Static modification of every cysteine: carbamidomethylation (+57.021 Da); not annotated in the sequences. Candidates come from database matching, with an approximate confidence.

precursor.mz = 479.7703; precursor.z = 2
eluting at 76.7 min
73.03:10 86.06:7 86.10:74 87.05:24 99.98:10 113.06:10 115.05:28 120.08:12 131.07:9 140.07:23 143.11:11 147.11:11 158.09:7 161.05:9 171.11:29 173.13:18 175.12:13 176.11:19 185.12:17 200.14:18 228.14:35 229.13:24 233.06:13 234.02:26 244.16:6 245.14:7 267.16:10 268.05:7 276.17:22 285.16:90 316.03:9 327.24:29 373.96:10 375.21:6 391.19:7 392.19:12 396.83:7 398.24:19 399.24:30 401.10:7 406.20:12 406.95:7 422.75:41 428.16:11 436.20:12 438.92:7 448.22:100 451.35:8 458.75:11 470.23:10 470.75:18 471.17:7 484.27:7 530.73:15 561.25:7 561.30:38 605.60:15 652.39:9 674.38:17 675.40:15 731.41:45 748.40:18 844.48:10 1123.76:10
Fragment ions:
276.17,y2
391.19,y3
448.22,y4
561.30,y5
674.38,y6
731.41,y7
844.48,y8
422.75,y8++
115.05,b1
228.14,b2
285.16,b3
398.24,b4
200.14,a2
171.11,int. LG
86.10,L/I immonium
Leading candidate: [+43.0058]-ALGLLGDTR
Certainty: 0.90
Matched intensity: 48%; Backbone bonds with an ion: 7 of 8; Taxon: Haloferax mediterranei; Order taken from the database: T8-R9

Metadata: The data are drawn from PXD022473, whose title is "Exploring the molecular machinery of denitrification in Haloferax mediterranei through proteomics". The sample material stems from Haloferax mediterranei ATCC 33500. Proteins were cut into peptides with trypsin. Peptides were fragmented with CID.